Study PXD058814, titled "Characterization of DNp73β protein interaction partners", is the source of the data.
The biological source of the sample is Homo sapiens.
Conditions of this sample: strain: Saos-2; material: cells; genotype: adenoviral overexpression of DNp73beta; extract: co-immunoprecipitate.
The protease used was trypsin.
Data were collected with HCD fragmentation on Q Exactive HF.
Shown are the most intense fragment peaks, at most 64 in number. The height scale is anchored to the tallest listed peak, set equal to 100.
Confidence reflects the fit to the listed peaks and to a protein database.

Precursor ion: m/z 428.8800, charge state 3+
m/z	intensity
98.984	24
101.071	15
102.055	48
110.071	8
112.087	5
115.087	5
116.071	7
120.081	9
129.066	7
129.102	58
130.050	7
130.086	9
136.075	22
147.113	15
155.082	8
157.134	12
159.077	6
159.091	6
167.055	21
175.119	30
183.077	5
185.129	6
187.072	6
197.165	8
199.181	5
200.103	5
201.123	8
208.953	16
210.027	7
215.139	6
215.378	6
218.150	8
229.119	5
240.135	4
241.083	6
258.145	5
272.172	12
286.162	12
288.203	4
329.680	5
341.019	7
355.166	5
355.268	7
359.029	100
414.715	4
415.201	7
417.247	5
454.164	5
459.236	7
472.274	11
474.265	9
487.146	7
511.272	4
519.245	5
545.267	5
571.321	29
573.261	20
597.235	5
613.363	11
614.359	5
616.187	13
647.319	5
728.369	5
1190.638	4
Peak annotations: 101.07 a1 | 102.06 E immonium | 112.09 R-NH3 immonium | 175.12 y1 | 286.16 y5++ | 417.25 y3 | 454.16 b7-NH3 | 474.27 y4 | 571.32 y5 | 597.24 b9-H2O
What it could be:
1. QGGGGGGGSVPGIER | 90%
Modifications: none | Molecular formula: C51H85N19O20 | Explained intensity: 22% | Bond coverage: 4 of 14 | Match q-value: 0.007 | Neutral mass: 1283.618 Da